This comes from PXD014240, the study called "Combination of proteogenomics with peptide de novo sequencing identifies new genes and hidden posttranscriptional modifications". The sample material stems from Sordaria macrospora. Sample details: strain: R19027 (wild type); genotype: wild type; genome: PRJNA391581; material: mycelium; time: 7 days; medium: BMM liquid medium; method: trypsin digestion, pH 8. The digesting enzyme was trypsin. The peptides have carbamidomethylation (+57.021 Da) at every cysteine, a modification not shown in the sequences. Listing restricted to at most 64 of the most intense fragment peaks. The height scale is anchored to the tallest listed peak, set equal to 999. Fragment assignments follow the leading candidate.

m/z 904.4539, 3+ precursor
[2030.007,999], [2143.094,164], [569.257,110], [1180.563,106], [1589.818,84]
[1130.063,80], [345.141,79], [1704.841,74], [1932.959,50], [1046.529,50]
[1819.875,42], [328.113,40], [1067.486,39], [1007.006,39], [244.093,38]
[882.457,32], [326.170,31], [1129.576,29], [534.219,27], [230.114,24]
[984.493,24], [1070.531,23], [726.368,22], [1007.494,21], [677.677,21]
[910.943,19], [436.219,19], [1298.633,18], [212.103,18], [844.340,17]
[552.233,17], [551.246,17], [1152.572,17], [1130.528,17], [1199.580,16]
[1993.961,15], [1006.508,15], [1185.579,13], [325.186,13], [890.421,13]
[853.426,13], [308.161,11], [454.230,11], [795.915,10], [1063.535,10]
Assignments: 890.421 is y7; 1046.529 is y8; 1589.818 is y13; 1704.841 is y14; 1819.875 is y15; 1932.959 is y16; 2030.007 is y17; 2143.094 is y18; 326.170 is b3; 454.230 is b4; 569.257 is b5; 1006.508 is y17-H2O(2+); 1063.535 is y18-NH3(2+); 308.161 is b3-H2O; 436.219 is b4-H2O; 551.246 is b5-H2O; 552.233 is b5-NH3; 212.103 is int. TQ-H2O; 230.114 is int. TQ; 244.093 is int. QD; 345.141 is int. TQD
ID: [Gln->pyro-Glu]-QLTQDLPIDDTLTLDRHFWGTSR (confidence 0.90)
Modifications: cyclisation to pyroglutamate on the N-terminus; Calculated mass: 2710.3351 Da; Share of listed intensity explained: 74%; From protein: Alkaline phosphatase (SMACR_01952, A0A8S8ZLL2); Protein positions: 117-139; Protein's organism: Sordaria macrospora; Order not fixed by the main ion series: Q1-T3, T11-D15, H17-R23